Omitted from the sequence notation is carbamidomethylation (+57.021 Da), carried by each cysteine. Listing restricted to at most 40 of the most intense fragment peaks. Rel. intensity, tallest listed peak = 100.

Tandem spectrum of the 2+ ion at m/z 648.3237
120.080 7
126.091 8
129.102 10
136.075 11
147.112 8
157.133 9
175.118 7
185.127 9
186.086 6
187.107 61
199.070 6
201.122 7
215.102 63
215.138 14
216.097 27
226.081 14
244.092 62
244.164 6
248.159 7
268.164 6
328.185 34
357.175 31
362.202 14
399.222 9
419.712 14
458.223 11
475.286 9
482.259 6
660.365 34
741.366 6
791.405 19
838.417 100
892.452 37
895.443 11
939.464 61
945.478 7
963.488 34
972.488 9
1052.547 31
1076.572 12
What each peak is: imm. F = 120.080, y(1) = 175.118, int(IT) = 215.138, a(2) = 216.097, b(2)-H2O = 226.081, b(2) = 244.092, b(3) = 357.175, y(7)(2+) = 419.712, b(4) = 458.223, y(6) = 741.366, y(7) = 838.417, y(8) = 939.464, y(9) = 1052.547
Best candidate: NEITPGNFTFR
Probability: 0.99
Alternatives: none in contention
Modified residues: none; Chemical formula: C58H86N16O18; Error: +1.7 ppm; Share of listed intensity explained: 46%; Backbone bonds with an ion: 5 of 10; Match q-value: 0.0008; Observed mass: 1294.633 Da; Order taken from the database: N1-E2, G6-F10

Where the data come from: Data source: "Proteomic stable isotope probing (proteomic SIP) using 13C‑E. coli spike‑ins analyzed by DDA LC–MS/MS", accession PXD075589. Sample conditions: organism: mouse gut microbiome with Escherichia coli spike-in; material: feces peptides spiked with E. coli peptides; treatment: 13C-labeled E. coli peptide spike-in; dose: 50 atom% 13C. Protease used: trypsin. Instrument = Orbitrap Fusion; fragmentation = HCD.